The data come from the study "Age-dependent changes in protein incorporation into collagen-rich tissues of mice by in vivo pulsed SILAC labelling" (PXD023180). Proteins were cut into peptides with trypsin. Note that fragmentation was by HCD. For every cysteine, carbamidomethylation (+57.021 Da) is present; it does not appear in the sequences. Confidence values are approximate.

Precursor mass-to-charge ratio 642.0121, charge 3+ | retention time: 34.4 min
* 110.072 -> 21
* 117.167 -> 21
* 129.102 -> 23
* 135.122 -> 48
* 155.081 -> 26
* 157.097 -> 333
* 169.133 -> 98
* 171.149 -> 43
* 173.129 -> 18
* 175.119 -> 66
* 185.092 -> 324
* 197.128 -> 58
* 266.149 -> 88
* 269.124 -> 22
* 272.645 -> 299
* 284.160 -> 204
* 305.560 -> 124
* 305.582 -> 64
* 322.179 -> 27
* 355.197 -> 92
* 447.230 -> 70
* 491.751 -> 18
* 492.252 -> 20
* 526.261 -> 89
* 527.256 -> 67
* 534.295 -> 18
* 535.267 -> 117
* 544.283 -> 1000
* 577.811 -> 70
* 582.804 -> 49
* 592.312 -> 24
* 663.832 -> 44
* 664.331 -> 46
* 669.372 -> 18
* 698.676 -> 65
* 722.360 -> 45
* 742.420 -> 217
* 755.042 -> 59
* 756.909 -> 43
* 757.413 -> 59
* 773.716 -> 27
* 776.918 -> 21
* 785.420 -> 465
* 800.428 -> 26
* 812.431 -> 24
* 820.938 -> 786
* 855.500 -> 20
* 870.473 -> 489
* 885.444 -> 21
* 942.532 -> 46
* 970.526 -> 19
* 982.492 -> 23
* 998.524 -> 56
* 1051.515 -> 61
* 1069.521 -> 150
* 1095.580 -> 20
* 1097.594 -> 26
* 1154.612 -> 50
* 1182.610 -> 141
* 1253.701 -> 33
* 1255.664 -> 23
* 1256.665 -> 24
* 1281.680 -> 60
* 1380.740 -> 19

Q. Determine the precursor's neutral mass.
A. Computed: 1923.014 Da. Method: (m/z − 1.00728) × 3.

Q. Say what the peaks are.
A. 175.119 = y1 +R, 447.230 = y4 +GNT, 544.283 = y5 +P, 272.645 = y5^2, 322.179 = y6^2 +V, 742.420 = y7 +V, 855.500 = y8 +I, 942.532 = y9 +S, 1255.664 = y12 +PSE, 756.909 = y14^2 +TR, 785.420 = y15^2 +G, 820.938 = y16^2 +A, 870.473 = y17^2 +V, 185.092 = b2 +SP, 284.160 = b3 +V, 355.197 = b4 +A, 669.372 = b7 +GTR, 982.492 = b10 +PSE, 491.751 = b10^2, 1069.521 = b11 +S, 535.267 = b11^2, 1182.610 = b12 +I, 1281.680 = b13 +V, 1380.740 = b14 +V, 527.256 = y5-17, 812.431 = y16-17^2, 266.149 = b3-18, 1051.515 = b11-18, 526.261 = b11-18^2, 582.804 = b12-18^2, 157.097 = a2, 1154.612 = a12, 155.081 = internal-PG, 169.133 = internal-PV-28, 197.128 = internal-PV, 269.124 = internal-PGN, 492.252 = b10^2 iso1, 757.413 = y14^2 iso1, 1256.665 = y12 iso1

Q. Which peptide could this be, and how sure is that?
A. SPVAGTRPSESIVVPGNTR
Chance of being right: 0.99
Also possible: -